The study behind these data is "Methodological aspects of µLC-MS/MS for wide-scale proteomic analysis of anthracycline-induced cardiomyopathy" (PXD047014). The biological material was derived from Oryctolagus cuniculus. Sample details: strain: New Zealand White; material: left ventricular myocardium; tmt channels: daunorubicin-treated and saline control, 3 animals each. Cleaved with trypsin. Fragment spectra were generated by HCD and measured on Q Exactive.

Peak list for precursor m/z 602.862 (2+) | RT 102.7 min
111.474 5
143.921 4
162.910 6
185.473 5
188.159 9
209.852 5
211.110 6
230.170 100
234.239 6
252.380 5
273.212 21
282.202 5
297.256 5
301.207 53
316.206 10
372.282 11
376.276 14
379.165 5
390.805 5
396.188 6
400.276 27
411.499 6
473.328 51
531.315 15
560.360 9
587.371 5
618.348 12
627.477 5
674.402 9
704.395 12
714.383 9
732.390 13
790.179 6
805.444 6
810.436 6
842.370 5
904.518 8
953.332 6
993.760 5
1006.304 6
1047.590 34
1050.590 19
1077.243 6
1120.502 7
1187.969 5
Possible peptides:
1. (tmt)-AVMSNPK(tmt), 0.99
Mods: a TMT 6/10/11-plex tag on the N-terminus and a TMT 6/10/11-plex tag on K7
Calculated mass: 1203.7051 Da
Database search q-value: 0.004
Measured neutral mass: 1203.709 Da
Peak identities:
230.170 tag ion
273.212 a(1)
301.207 b(1)
372.282 a(2)
376.276 y(1)
400.276 b(2)
473.328 y(2)
531.315 b(3)
587.371 y(3)
618.348 b(4)
674.402 y(4)
704.395 a(5)
714.383 b(5)-H2O
732.390 b(5)
805.444 y(5)
904.518 y(6)